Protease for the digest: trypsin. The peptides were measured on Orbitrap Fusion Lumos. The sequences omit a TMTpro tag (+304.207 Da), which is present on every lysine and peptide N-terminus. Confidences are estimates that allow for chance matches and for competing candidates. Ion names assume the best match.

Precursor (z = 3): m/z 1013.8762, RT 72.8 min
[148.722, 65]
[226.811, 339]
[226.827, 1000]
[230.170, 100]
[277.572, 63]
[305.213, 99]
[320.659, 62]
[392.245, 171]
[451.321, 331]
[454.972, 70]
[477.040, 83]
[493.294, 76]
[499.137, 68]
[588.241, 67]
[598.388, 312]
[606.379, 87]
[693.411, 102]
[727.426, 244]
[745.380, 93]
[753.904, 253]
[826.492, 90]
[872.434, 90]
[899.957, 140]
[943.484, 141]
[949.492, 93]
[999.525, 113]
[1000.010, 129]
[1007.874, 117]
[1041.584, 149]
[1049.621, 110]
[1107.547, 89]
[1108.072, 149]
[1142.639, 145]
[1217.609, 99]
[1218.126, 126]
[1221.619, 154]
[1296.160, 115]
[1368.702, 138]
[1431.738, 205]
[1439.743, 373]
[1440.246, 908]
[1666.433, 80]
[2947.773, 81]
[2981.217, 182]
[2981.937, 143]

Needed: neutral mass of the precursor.
The calculation (m/z − 1.00728) × 3 returns 3038.607 Da.

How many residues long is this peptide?
Its length is 23 residues.

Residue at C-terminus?
K (lysine).

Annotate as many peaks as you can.
451.32 -> y1 +K, 598.39 -> y2 +F, 727.43 -> y3 +E, 826.49 -> y4 +V, 1041.58 -> y7 +GGT, 1142.64 -> y8 +T, 1217.61 -> y20²⁺, 392.25 -> b1 +S, 493.29 -> b2 +T, 606.38 -> b3 +L, 693.41 -> b4 +S, 1049.62 -> b8, 753.90 -> b12²⁺, 899.96 -> b14²⁺ +YE, 949.49 -> b15²⁺ +V, 1000.01 -> b16²⁺ +T, 1107.55 -> b19²⁺ +GGT, 1221.62 -> b21²⁺ +VE, 745.38 -> b12-NH3²⁺, 1007.87 -> p-H2O³⁺, 305.21 -> cleaved tag

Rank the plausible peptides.
STLSATLAGREDYEVTGGTVEFK
Estimated confidence: very high, 99%

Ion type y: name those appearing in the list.
y1, y2, y3, y4, y7, y8 and y20.

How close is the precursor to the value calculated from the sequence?
Theoretical m/z = 1013.8759, thus error = +0.3 ppm.